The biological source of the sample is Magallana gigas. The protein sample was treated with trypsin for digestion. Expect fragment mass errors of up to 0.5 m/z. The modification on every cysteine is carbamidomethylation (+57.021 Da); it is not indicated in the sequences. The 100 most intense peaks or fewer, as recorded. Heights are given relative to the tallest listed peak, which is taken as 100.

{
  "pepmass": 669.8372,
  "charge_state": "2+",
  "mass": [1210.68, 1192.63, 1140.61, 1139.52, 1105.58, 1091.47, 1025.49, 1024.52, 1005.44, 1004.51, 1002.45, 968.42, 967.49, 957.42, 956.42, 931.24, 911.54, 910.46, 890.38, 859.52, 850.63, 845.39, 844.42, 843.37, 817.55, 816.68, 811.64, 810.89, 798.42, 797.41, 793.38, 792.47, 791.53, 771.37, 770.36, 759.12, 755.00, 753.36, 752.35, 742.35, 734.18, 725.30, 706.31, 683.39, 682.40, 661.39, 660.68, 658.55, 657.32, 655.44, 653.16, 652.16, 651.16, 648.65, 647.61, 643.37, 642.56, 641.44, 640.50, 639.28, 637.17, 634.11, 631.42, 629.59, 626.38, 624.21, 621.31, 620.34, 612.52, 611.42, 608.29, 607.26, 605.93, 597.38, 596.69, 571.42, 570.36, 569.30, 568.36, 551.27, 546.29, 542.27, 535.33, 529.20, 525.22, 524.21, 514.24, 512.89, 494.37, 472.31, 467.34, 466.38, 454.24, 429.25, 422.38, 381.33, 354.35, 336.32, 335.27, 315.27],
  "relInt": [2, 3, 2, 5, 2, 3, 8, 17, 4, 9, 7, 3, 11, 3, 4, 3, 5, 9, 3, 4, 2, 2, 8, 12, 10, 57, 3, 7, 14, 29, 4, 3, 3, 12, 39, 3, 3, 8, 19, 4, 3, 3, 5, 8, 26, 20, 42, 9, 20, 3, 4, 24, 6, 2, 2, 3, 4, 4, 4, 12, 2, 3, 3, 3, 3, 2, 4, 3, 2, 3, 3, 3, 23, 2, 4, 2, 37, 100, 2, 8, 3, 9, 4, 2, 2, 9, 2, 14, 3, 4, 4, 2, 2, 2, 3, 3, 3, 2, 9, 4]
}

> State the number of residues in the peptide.
14 amino acid residues.

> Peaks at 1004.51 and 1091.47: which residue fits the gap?
Subtraction gives 86.96, which matches the residue mass of serine (S) (87.03).

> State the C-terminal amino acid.
K, lysine.

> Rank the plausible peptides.
1) GAADGGLDIPHSTK (prob. 99%)

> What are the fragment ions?
335.27 y3
429.25 b6
454.24 y4-H2O
472.31 y4
512.89 y10²⁺
524.21 b7-H2O
525.22 b7-H2O isotope
542.27 b7
551.27 y5-H2O
569.30 y5
570.36 y5 isotope
605.93 y12²⁺
639.28 b8-H2O
657.32 b8
660.68 p-H2O²⁺
682.40 y6
683.39 y6 isotope
752.35 b9-H2O
753.36 b9-H2O isotope
770.36 b9
771.37 b9 isotope
797.41 y7
798.42 y7 isotope
910.46 y8
911.54 y8 isotope
967.49 y9
968.42 y9 isotope
1004.51 b11
1005.44 b11 isotope
1024.52 y10
1025.49 y10 isotope
1091.47 b12
1139.52 y11
1140.61 y11 isotope
1210.68 y12

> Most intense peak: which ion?
The ion y5 accounts for m/z 569.30: the last 5 residues (PHSTK), charge 1+.

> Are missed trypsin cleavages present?
Zero.